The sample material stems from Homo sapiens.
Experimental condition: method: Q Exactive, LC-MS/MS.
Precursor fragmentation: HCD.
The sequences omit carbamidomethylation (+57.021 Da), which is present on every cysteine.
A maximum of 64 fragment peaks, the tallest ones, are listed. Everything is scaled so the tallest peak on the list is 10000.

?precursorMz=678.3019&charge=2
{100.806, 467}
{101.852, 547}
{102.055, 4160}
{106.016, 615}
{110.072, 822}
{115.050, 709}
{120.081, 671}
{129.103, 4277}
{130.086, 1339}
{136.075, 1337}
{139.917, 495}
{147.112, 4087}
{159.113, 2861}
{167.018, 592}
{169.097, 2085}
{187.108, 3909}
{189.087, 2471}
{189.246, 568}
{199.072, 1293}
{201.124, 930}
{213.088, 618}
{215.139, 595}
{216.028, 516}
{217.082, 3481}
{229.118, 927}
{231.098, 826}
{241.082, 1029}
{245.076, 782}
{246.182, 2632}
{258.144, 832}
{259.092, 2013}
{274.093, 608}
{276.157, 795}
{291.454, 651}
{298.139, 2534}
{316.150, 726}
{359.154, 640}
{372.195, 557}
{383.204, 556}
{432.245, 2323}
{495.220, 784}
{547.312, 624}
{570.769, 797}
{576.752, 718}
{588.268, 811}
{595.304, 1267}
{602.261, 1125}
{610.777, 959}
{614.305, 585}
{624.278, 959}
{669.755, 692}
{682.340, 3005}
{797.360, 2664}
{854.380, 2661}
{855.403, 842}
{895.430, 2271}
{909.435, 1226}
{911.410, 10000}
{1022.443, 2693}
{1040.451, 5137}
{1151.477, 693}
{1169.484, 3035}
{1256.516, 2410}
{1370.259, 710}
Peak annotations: 147.112 y1 +K, 246.182 y2 +V, 432.245 y4 +GE, 595.304 y5 +Y, 682.340 y6 +S, 797.360 y7 +N(deam), 854.380 y8 +G, 911.410 y9 +G, 1040.451 y10 +E, 1169.484 y11 +E, 1256.516 y12 +S, 187.108 b2 +VS, 316.150 b3 +E, 129.103 y1-H2O, 130.086 y1-NH3, 1022.443 y10-H2O, 1151.477 y11-H2O, 169.097 b2-H2O, 298.139 b3-H2O, 159.113 a2, 115.050 int. GG, 189.087 int. SE-CO, 199.072 int. SE-H2O, 201.124 int. EV-CO, 217.082 int. SE, 229.118 int. EV, 231.098 int. EE-CO, 241.082 int. EE-H2O, 259.092 int. EE, 102.055 imm(E), 136.075 imm(Y)
Proposed sequence: VSEEGGN(deam)SYGEVK
Confidence: 99%
PTMs: deamidation on N7
Elemental formula: C56H86N14O25
Mass error: +0.3 ppm
Cleavages seen: 11 of 12
Protein: Junctional adhesion molecule A (F11R, Q9Y624)
Neutral mass: 1354.589 Da